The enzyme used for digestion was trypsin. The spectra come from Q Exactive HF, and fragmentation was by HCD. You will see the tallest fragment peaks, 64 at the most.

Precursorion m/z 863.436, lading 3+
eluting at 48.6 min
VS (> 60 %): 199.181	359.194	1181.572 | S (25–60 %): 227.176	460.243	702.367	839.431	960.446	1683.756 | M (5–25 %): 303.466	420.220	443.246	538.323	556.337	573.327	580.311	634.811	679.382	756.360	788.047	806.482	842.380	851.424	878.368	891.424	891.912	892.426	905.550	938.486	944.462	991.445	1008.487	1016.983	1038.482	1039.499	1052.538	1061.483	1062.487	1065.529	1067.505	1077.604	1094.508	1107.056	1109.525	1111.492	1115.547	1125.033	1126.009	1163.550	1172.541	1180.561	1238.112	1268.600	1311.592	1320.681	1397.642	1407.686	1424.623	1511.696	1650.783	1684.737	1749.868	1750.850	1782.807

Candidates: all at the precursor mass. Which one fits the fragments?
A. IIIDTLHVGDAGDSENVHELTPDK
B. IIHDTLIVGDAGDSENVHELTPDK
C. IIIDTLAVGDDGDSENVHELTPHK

The answer is A, IIIDTLHVGDAGDSENVHELTPDK. Matched b and y ions stand at 33 for A, 29 for B and 8 for C.

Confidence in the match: almost certain
Peak assignments: 199.181 = a2, 227.176 = b2, 359.194 = y3, 420.220 = y7++, 460.243 = y4, 538.323 = b5-H2O, 556.337 = b5, 573.327 = y5, 634.811 = y11++, 702.367 = y6, 756.360 = y14++, 788.047 = y22+++, 806.482 = b7, 839.431 = y7, 842.380 = y16++, 891.912 = y17++, 905.550 = b8, 938.486 = y8, 960.446 = y18++, 1008.487 = b19++, 1016.983 = y19++, 1052.538 = y9, 1067.505 = y20++, 1077.604 = b10, 1107.056 = b21-NH3++, 1115.547 = b21++, 1125.033 = y21++, 1163.550 = y10-H2O, 1172.541 = y22-H2O++, 1181.572 = y10, 1238.112 = y23++, 1268.600 = y11, 1320.681 = b13, 1407.686 = b14, 1511.696 = y14, 1650.783 = b16, 1683.756 = y16, 1749.868 = b17, 1782.807 = y17